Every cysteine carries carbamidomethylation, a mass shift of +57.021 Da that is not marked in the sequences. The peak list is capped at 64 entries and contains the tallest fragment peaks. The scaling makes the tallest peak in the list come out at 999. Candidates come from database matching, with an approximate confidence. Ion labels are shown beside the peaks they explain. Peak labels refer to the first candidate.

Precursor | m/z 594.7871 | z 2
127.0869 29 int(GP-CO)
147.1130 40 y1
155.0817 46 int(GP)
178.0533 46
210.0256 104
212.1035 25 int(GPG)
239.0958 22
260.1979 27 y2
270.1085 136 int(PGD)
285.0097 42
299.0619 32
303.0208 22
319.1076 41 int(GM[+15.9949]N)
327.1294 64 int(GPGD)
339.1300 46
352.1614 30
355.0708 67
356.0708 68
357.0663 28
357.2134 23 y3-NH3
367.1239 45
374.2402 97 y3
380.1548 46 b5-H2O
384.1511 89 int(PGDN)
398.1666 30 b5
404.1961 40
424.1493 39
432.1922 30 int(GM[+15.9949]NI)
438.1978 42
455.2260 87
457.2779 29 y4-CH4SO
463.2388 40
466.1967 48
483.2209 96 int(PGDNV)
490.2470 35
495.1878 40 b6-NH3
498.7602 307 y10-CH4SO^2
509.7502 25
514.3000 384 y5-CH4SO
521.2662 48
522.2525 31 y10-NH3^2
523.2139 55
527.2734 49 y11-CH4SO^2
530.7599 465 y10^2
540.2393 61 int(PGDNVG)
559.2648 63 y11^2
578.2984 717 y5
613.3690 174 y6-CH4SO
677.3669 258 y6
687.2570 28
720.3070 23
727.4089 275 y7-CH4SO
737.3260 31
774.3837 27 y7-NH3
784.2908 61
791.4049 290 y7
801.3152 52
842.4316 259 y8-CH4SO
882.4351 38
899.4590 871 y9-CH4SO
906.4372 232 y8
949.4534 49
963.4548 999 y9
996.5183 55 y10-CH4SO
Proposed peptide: AGPGDNVGM[+15.9949]NIK (99%)
Theoretical neutral mass: 1187.5605 Da; Share of listed intensity explained: 83%; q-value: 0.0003; Measured neutral mass: 1187.560 Da

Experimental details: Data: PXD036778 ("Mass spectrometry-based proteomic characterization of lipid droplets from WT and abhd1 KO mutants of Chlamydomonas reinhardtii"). Taxon: Chlamydomonas reinhardtii. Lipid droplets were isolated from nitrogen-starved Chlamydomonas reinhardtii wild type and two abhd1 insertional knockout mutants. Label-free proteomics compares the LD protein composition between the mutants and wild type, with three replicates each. Sample conditions: material: isolated lipid droplets; treatment: nitrogen starvation; genotype: abhd1-1 knockout. The enzyme used for digestion was trypsin. The mass spectrometer was Q Exactive HF.